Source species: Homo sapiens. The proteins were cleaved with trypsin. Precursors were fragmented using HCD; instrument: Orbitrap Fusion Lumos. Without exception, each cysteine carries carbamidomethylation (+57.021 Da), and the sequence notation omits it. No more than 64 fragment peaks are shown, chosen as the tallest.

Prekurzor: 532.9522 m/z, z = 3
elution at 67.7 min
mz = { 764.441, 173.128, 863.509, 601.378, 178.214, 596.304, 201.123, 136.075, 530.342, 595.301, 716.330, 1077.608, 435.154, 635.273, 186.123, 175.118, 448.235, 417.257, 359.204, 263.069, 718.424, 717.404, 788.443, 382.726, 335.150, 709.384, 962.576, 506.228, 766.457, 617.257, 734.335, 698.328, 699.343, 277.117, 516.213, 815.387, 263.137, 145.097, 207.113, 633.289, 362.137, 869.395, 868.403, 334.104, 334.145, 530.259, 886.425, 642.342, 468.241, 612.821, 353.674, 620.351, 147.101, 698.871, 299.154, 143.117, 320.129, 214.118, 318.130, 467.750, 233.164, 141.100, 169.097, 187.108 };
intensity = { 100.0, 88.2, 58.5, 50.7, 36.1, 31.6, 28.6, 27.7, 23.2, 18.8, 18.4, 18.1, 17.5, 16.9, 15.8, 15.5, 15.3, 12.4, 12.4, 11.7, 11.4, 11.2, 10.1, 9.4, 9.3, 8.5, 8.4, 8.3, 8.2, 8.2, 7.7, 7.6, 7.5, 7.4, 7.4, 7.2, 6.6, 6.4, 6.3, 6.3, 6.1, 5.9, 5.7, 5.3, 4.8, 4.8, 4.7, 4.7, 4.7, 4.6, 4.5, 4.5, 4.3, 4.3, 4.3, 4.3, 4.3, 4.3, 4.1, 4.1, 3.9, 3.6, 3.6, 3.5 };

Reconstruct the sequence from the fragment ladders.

The precursor at m/z 532.9522, charge 3+, has a neutral mass of 1595.835 Da.

Reading the y ions from the C-terminus, with water plus a proton (19.018) as the start:
y1 175.118: +156.100 = R
y(n) 417.257: +242.139 = a gap that may be E + L/I, or K + N (this step gives no order)
y(n) 530.342: +113.085 = L/I
y(n) 601.378: +71.036 = A
y(n) 764.441: +163.063 = Y
y(n) 863.509: +99.068 = V
y(n) 962.576: +99.067 = V
y(n) 1077.608: +115.032 = D
Going from the last y ion to the whole peptide (MH+): 519.23 = a gap, not read here

b series | from N-terminus | start H+ (1.007):
b2 201.123: +200.116 = a gap that may be L/I + S, or T + V (this step gives no order)
b(n) 635.273: +434.150 = a gap, not read here
b(n) 734.335: +99.062 = V

Between the cleavages of b 201.123 and y 1077.608, by the precursor mass: 319.12 = a gap, not read here

So far the sequence reads [200.116 Da][319.12 Da]DVVYAL[242.139 Da]R, with masses in place of the unread parts. Leu and Ile weigh the same, so both are written L.

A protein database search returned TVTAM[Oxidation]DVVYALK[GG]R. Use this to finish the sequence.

TV weighs 200.116, for the gap of 200.116.
TAM[Oxidation] weighs 319.120, for the gap of 319.12.
K[GG] weighs 242.138, for the gap of 242.139.
Calculated mass 1595.834 Da; observed 1595.835 Da.

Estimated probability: 99%
Assignments: y5 (764.44), a2 (173.13), y6 (863.51), y4 (601.38), b2 (201.12), imm(Y) (136.08), y3 (530.34), b7-H2O (716.33), y8 (1077.61), internal TAM[Oxidation]D (435.15), b6 (635.27), y1 (175.12), y2 (417.26), internal M[Oxidation]D (263.07), y5²⁺ (382.73), y7 (962.58), b6-H2O (617.26), b7 (734.34), b8-H2O (815.39), internal VY (263.14), internal M[Oxidation]DV (362.14), internal AM[Oxidation]D (334.10), y9²⁺ (612.82), y11²⁺ (698.87), internal TAM[Oxidation] (320.13)